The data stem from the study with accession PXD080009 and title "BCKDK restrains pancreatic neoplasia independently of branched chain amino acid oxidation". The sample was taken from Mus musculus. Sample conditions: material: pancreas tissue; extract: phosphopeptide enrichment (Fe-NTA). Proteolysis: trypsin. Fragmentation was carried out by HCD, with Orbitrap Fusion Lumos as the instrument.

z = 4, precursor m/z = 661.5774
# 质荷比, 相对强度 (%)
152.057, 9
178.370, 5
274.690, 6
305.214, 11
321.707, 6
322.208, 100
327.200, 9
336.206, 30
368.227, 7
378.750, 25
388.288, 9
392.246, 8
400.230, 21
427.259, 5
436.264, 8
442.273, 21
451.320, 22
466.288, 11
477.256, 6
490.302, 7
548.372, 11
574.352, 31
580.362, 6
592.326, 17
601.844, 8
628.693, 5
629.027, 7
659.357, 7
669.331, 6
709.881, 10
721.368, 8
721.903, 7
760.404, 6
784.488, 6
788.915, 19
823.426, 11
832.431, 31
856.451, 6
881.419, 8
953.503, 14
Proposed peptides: {"[TMTpro]-SLS[Phospho]PLSGTTDTK[TMTpro]AES[Phospho]PAGR": 0.95}
Formula: C93[13C]14H183N25[15N]4O43P2 | Theoretical neutral mass: 2642.2851 Da | Mass error: -1.7 ppm | Share of listed intensity explained: 31% | Bond coverage: 3 of 18 | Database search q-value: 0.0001 | Protein: Apoptotic chromatin condensation inducer in the nucleus (Acin1, Q9JIX8) | Residues: 477-495 | Taxon: Mus musculus | Observed mass: 2642.280 Da
Peak assignments:
  400.230 y4
  881.419 y14^2
  392.246 b1
  669.331 y7-H3PO4
  601.844 y9-H3PO4^2
  659.357 y10-H3PO4^2
  709.881 y11-H3PO4^2
  760.404 y12-H3PO4^2
  788.915 y13-H3PO4^2
  832.431 y14-H3PO4^2
  574.352 b3-H3PO4
  784.488 b5-H3PO4
  305.214 intact tag